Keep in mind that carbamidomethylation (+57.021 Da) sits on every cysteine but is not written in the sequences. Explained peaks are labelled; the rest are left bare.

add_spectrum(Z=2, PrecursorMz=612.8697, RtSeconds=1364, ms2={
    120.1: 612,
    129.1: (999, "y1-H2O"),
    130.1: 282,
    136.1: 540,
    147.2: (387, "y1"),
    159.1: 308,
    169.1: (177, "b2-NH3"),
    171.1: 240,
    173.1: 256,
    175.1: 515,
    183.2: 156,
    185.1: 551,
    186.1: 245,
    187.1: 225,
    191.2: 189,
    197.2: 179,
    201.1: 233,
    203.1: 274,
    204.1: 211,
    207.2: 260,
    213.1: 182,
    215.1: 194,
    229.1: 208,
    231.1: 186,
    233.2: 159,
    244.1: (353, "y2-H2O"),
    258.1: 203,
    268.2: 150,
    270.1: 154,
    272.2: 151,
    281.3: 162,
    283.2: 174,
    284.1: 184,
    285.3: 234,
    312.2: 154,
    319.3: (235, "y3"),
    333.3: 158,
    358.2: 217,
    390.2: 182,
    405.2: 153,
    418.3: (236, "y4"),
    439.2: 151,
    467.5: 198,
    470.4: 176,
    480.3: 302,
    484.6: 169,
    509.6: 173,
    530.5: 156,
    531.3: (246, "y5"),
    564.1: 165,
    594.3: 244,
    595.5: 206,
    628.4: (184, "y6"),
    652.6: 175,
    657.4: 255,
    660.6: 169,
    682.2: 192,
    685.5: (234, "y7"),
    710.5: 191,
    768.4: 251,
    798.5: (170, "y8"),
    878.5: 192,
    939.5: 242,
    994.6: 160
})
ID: KGQILGPIVGDK
Estimated probability: 0.90
Calculated mass: 1223.7238 Da
Precursor mass error: +0.9 ppm
Explained intensity: 21%
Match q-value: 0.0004

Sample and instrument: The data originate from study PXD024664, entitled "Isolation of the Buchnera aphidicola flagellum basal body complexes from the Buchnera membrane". The analysed material came from Buchnera aphidicola str. APS (Acyrthosiphon pisum). Tests a procedure to isolate flagellum basal body complexes from the membrane of the aphid endosymbiont Buchnera aphidicola. Samples were taken at five successive purification steps (lysate, pH 10, first spin, third spin, final pellet) and analysed by proteomics to follow the enrichment of flagellum-related proteins. Conditions of this sample: strain: APS (symbiont of Acyrthosiphon pisum); material: Buchnera cells isolated from pea aphids; host: Acyrthosiphon pisum line LSR1, 4th instar. Digest: trypsin. The experiment used Orbitrap Fusion as its mass spectrometer. Fragment masses are of low resolution, good to about 0.5 m/z.